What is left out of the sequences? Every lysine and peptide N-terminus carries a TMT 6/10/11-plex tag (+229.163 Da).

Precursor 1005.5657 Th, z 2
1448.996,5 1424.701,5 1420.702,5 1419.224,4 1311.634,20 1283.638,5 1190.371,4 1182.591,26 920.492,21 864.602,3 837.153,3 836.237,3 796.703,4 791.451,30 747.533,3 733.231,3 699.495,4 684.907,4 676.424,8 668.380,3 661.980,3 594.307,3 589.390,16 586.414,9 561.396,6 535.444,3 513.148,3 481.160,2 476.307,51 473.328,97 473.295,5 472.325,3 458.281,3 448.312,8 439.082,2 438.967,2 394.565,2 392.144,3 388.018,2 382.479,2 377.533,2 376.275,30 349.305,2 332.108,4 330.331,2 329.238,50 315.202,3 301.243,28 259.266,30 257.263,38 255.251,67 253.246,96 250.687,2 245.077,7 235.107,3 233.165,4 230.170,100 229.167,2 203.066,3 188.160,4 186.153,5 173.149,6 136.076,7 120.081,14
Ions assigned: [(376.275, "y_1 +K"), (473.328, "y_2 +P"), (586.414, "y_3 +L"), (699.495, "y_4 +L"), (329.238, "b_1 +V"), (476.307, "b_2 +F"), (589.390, "b_3 +I"), (676.424, "b_4 +S"), (791.451, "b_5 +D"), (920.492, "b_6 +E"), (1182.591, "b_8 +FD"), (1311.634, "b_9 +E"), (1424.701, "b_10 +L"), (301.243, "a_1"), (448.312, "a_2"), (561.396, "a_3"), (1283.638, "a_9"), (203.066, "SD internal"), (245.077, "DE internal"), (332.108, "SDE internal"), (392.144, "DEF internal"), (120.081, "F immonium"), (230.170, "tag ion")]
Possible identities:
* VFISDEFDELLPK: secure, 99%
Mods: only the fixed ones; Chemical formula: C89[13C]8H150N16[15N]2O27; Calculated mass: 2009.1127 Da; Precursor mass error: +2.1 ppm; Intensity explained: 61%; Precursor neutral mass: 2009.117 Da; Stretches of unproven order: F7-D8

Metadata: Sample: Lathyrus oleraceus subsp. oleraceus. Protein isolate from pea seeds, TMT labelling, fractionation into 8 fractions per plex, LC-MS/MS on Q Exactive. Experimental condition: material: seed protein isolate. The digesting enzyme was trypsin. Instrument for these spectra: Q Exactive.